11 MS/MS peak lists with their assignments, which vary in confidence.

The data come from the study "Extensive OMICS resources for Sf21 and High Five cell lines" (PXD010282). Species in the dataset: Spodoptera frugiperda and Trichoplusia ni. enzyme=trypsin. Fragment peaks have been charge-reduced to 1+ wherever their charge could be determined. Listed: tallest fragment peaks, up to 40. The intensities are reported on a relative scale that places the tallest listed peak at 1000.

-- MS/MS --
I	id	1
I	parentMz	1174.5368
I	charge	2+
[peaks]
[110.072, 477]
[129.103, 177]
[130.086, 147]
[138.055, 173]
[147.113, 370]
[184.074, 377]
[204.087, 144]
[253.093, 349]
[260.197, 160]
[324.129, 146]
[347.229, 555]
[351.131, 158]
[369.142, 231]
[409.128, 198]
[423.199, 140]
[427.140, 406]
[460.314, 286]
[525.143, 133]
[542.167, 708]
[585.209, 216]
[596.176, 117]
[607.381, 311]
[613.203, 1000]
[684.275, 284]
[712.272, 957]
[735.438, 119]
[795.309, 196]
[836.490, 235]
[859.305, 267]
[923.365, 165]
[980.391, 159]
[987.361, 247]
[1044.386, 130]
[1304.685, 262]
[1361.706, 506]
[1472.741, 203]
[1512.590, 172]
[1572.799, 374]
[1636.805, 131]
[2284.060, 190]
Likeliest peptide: C[Carbamidomethyl]EHDAVM[Oxidation]QGPQNETQFLSIK
ID confidence: firm
Alternatives: none
Chemical formula: C98H154N28O35S2
Precursor mass error: +0.8 ppm
Peak labels: 110.07 imm. H, 129.10 y1-H2O, 130.09 y1-NH3, 147.11 y1, 253.09 HD internal, 260.20 y2, 324.13 HDA internal, 347.23 y3, 409.13 b3-H2O, 423.20 HDAV internal, 427.14 b3, 460.31 y4, 542.17 b4, 585.21 a5, 607.38 y5, 613.20 b5, 684.28 a6, 712.27 b6, 735.44 y6, 795.31 b7-CH4SO, 836.49 y7, 859.31 b7, 923.37 b8-CH4SO, 980.39 b9-CH4SO, 987.36 b8, 1044.39 b9, 1304.69 y11, 1361.71 y12, 1472.74 y13-NH3, 1512.59 b13, 1572.80 y14-CH4SO, 1636.81 y14

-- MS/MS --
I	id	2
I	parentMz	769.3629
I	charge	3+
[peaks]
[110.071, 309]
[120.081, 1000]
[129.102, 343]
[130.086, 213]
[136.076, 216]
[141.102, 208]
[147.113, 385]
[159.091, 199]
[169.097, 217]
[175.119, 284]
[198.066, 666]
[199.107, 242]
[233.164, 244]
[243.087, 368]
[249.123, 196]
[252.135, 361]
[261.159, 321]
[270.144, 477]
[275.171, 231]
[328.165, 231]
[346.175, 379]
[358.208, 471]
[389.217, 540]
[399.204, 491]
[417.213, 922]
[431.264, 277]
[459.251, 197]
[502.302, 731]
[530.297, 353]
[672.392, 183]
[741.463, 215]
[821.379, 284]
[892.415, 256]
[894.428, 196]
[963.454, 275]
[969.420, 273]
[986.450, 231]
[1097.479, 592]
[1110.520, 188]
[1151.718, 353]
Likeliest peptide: VWSVHEC[Carbamidomethyl]AQVFAASC[Carbamidomethyl]DALQK
ID confidence: good
Alternatives: none
Chemical formula: C100H152N28O31S2
Precursor mass error: +2.1 ppm
Protein's organism: Spodoptera frugiperda
Peak labels: 110.07 imm. H, 120.08 imm. F, 129.10 y1-H2O, 130.09 y1-NH3, 147.11 y1, 159.09 imm. W, 275.17 y2, 389.22 VFAA internal, 821.38 y7, 892.42 y8, 963.45 y9, 969.42 b8, 1097.48 b9, 1110.52 y10

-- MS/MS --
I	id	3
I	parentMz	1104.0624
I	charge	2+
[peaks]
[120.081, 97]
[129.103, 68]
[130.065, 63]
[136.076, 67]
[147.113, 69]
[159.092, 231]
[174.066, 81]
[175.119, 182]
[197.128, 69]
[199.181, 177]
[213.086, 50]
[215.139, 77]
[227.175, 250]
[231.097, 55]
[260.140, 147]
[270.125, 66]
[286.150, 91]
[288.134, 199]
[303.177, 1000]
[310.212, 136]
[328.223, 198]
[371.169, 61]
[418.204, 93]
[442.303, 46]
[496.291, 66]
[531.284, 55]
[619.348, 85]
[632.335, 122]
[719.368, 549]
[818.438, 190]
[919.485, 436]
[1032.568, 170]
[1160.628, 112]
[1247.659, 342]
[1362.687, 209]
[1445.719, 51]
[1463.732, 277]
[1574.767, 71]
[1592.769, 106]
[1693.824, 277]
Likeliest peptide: LLTWTETDSQLTVSTLDQR
ID confidence: firm
Alternatives: none
Chemical formula: C95H155N25O35
Precursor mass error: -0.7 ppm
Peak labels: 159.09 imm. W, 175.12 y1, 197.13 LT-H2O internal, 199.18 a2, 213.09 TE-H2O internal, 215.14 LT internal, 227.18 b2, 231.10 TE internal, 260.14 TW-CO internal, 270.13 TW-H2O internal, 286.15 y2-NH3, 288.13 TW internal, 303.18 y2, 310.21 b3-H2O, 328.22 b3, 418.20 y3, 496.29 b4-H2O, 531.28 y4, 632.34 y5, 719.37 y6, 818.44 y7, 919.49 y8, 1032.57 y9, 1160.63 y10, 1247.66 y11, 1362.69 y12, 1445.72 y13-H2O, 1463.73 y13, 1574.77 y14-H2O, 1592.77 y14, 1693.82 y15

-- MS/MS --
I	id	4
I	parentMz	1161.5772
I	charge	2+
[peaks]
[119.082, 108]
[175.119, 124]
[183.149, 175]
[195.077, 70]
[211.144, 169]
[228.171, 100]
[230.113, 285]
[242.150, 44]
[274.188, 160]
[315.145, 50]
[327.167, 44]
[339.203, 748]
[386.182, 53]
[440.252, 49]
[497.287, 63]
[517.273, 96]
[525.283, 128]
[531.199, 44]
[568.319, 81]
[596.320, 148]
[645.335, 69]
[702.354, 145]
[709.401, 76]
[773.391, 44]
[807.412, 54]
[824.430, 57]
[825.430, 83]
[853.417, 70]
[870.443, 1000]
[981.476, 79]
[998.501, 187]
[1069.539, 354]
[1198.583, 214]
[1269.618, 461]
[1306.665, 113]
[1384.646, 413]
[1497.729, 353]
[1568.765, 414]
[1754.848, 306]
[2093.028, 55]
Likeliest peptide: TQPLQWALDAEAQPAGGAGGEVR
ID confidence: firm
Alternatives: none
Chemical formula: C100H156N30O34
Precursor mass error: -0.1 ppm
Peak labels: 175.12 y1, 183.15 PL-CO internal, 211.14 PL internal, 230.11 b2, 242.15 LQ internal, 274.19 y2, 315.15 QW internal, 327.17 b3, 339.20 QPL internal, 386.18 QWA internal, 440.25 b4, 517.27 y5, 525.28 PLQW internal, 596.32 PLQWA internal, 645.34 y7, 702.35 y8, 709.40 PLQWAL internal, 773.39 y9, 807.41 b7-H2O, 825.43 b7, 853.42 y10-NH3, 870.44 y10, 981.48 y11-NH3, 998.50 y11, 1069.54 y12, 1198.58 y13, 1269.62 y14, 1384.65 y15, 1497.73 y16, 1568.77 y17, 1754.85 y18, 2093.03 y21

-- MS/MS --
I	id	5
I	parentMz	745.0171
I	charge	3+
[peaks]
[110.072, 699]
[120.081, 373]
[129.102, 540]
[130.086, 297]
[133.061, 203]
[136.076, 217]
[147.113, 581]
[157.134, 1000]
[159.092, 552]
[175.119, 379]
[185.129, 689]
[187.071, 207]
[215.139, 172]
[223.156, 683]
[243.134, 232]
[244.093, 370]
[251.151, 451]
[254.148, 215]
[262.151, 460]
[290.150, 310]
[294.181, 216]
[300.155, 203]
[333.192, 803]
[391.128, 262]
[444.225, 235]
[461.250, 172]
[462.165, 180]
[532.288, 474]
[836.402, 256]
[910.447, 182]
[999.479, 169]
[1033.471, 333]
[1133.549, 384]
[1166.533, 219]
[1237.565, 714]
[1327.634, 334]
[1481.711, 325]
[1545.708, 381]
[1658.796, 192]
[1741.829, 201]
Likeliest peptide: IADQM[Oxidation]IAM[Oxidation]GHSDNATIAQWK
ID confidence: firm
Alternatives: none
Chemical formula: C94H149N27O32S2
Precursor mass error: -0.4 ppm
Peak labels: 110.07 imm. H, 129.10 y1-H2O, 130.09 y1-NH3, 147.11 y1, 157.13 a2, 159.09 imm. W, 185.13 b2, 187.07 AD internal, 215.14 TI internal, 244.09 DQ internal, 300.16 b3, 333.19 y2, 391.13 DQM[Oxidation] internal, 444.23 y3-NH3, 461.25 y3, 462.17 ADQM[Oxidation] internal, 532.29 y4, 1133.55 y10, 1327.63 y12, 1481.71 y14-CH4SO, 1545.71 y14, 1658.80 y15, 1741.83 y16-CH4SO

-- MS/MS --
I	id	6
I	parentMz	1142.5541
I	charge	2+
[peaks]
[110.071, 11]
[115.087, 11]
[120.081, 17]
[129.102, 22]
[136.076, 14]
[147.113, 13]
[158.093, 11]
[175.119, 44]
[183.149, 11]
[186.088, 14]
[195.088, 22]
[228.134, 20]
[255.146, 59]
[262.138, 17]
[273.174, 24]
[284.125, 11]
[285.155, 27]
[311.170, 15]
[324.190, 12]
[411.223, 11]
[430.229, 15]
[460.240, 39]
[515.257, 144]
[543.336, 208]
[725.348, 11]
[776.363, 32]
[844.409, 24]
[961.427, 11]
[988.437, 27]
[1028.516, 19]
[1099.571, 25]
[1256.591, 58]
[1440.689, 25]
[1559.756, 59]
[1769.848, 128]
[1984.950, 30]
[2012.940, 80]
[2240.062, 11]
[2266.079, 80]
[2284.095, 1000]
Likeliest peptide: [Gln->pyro-Glu]-QLVSGQEFRPWELTDNEPR
ID confidence: good
Alternatives: none
Chemical formula: C101H150N28O33
Precursor mass error: +0.7 ppm
Peak labels: 120.08 imm. F, 158.09 y1-NH3, 175.12 y1, 255.15 y2-NH3, 324.19 b3, 411.22 b4, 515.26 y4, 725.35 b7, 844.41 y7, 1028.52 b9, 1256.59 y10, 1440.69 b12, 1559.76 y12, 1769.85 b15, 1984.95 a17, 2012.94 b17, 2284.10 precursor

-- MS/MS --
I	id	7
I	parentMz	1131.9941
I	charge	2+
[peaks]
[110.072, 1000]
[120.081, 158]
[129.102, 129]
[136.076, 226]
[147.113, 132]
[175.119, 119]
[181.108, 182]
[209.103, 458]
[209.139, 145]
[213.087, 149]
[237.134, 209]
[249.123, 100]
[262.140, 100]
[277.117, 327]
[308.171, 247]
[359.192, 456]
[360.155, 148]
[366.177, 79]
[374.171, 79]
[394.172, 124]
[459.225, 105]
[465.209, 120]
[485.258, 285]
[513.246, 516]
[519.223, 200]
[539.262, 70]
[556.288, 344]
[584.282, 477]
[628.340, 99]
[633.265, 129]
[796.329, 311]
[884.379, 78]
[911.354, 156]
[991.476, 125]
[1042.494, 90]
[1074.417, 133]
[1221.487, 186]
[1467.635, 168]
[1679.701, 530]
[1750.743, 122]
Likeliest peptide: FEVHAPDFVFYDYNC[Carbamidomethyl]PDK
ID confidence: firm
Alternatives: none
Chemical formula: C106H139N23O31S
Precursor mass error: +0.4 ppm
Protein's organism: Spodoptera frugiperda
Peak labels: 110.07 imm. H, 120.08 imm. F, 129.10 y1-H2O, 136.08 imm. Y, 147.11 y1, 181.11 HA-CO internal, 209.10 HA internal, 209.14 VH-CO internal, 213.09 PD internal, 237.13 VH internal, 249.12 a2, 262.14 y2, 277.12 b2, 308.17 VHA internal, 359.19 y3, 360.16 PDF internal, 366.18 EVH internal, 459.23 PDFV internal, 513.25 b4, 519.22 y4, 556.29 a5, 584.28 b5, 633.27 y5, 796.33 y6, 911.35 y7, 1042.49 b9, 1074.42 y8, 1221.49 y9, 1679.70 y13, 1750.74 y14

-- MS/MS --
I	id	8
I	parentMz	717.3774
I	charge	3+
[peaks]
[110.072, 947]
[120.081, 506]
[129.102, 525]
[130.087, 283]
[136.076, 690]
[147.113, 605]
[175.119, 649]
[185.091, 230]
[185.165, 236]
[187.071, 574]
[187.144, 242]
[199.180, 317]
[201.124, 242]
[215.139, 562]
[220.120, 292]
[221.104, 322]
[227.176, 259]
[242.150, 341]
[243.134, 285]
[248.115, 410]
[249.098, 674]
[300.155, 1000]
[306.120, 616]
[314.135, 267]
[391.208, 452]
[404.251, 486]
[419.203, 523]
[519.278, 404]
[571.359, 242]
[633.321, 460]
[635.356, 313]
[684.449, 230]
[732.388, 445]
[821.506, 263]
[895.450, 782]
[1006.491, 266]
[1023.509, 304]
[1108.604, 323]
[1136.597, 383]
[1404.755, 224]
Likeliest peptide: QHGLVFGPAATADHLVTM[Oxidation]LR
ID confidence: tentative
Alternatives: none
Peak labels: 110.07 imm. H, 120.08 imm. F, 175.12 y1, 248.12 b2-H2O, 249.10 b2-NH3, 306.12 b3-NH3, 419.20 b4-NH3, 571.36 y5-CH4SO, 633.32 b13 2+, 635.36 y5, 1108.60 y10-CH4SO, 1404.76 y14-CH4SO

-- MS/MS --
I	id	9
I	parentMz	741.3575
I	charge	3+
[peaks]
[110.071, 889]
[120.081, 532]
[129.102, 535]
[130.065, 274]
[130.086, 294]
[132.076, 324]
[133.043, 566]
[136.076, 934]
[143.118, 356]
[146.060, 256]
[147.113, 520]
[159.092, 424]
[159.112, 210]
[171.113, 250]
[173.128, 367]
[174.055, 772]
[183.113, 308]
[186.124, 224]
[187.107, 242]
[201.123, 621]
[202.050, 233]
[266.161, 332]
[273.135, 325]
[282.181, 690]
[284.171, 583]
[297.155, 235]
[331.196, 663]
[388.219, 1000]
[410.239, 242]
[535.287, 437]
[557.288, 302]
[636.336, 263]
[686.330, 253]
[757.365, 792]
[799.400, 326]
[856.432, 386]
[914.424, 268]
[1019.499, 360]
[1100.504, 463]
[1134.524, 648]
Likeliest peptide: ISVAGIC[Carbamidomethyl]SSNVDYVAEC[Carbamidomethyl]IHK
ID confidence: good
Alternatives: none
Chemical formula: C94H152N26O32S2
Precursor mass error: -0.0 ppm
Protein's organism: Spodoptera frugiperda
Peak labels: 110.07 imm. H, 129.10 y1-H2O, 130.09 y1-NH3, 133.04 imm. C(cam), 136.08 imm. Y, 143.12 VA-CO internal, 147.11 y1, 159.11 SV-CO internal, 171.11 VA internal, 173.13 a2, 183.11 b2-H2O, 187.11 SV internal, 201.12 b2, 266.16 y2-H2O, 282.18 b3-H2O, 284.17 y2, 410.24 b5-H2O, 557.29 y4, 686.33 y5, 757.37 y6, 856.43 y7, 1019.50 y8, 1134.52 y9

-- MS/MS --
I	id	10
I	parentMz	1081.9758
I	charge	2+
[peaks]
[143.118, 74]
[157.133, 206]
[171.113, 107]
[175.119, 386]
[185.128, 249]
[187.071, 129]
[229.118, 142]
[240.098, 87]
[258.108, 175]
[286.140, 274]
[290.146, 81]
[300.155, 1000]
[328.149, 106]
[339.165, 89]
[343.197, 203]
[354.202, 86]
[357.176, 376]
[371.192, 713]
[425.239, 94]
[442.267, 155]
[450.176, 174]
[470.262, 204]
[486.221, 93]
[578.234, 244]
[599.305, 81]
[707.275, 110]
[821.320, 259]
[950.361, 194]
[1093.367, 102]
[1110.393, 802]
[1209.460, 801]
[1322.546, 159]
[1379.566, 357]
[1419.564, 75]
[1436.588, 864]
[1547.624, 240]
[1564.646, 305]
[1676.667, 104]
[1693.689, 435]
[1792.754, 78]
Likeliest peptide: ALDAVEQGGIVC[Carbamidomethyl]ENEQC[Carbamidomethyl]DR
ID confidence: firm
Alternatives: none
Chemical formula: C85H139N27O35S2
Precursor mass error: +0.1 ppm
Peak labels: 143.12 AV-CO internal, 157.13 a2, 171.11 AV internal, 175.12 y1, 185.13 b2, 187.07 DA internal, 229.12 LD internal, 240.10 EQ-H2O internal, 258.11 EQ internal, 286.14 DAV internal, 290.15 y2, 300.16 b3, 339.17 VEQ-H2O internal, 343.20 a4, 357.18 VEQ internal, 371.19 b4, 442.27 a5, 450.18 y3, 470.26 b5, 578.23 y4, 599.31 b6, 707.28 y5, 821.32 y6, 950.36 y7, 1093.37 y8-NH3, 1110.39 y8, 1209.46 y9, 1322.55 y10, 1379.57 y11, 1419.56 y12-NH3, 1436.59 y12, 1547.62 y13-NH3, 1564.65 y13, 1676.67 y14-NH3, 1693.69 y14, 1792.75 y15

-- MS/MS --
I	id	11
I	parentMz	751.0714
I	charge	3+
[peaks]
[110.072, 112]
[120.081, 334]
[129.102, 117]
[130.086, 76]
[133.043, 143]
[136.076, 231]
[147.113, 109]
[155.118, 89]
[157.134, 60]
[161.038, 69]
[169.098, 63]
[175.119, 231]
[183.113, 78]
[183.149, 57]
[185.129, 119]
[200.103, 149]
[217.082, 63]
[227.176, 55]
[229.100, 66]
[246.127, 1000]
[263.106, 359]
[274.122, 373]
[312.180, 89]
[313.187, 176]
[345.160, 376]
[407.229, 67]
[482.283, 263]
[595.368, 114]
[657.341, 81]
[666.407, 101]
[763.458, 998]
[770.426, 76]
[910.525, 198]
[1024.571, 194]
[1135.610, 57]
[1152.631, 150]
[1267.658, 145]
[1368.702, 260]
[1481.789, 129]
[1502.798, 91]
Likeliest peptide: C[Carbamidomethyl]IALAQLLTDQNFPAIGIHR
ID confidence: firm
Alternatives: none
Chemical formula: C100H163N29O28S
Precursor mass error: -0.9 ppm
Protein's organism: Spodoptera frugiperda
Peak labels: 110.07 imm. H, 120.08 imm. F, 133.04 a1, 157.13 IA-CO internal, 169.10 PA internal, 175.12 y1, 185.13 IA internal, 200.10 AQ internal, 217.08 TD internal, 227.18 LL internal, 246.13 a2, 274.12 b2, 312.18 y2, 313.19 LAQ internal, 345.16 b3, 482.28 y4, 595.37 y5, 657.34 b6, 666.41 y6, 763.46 y7, 770.43 b7, 910.53 y8, 1024.57 y9, 1135.61 y10-NH3, 1152.63 y10, 1267.66 y11, 1368.70 y12, 1481.79 y13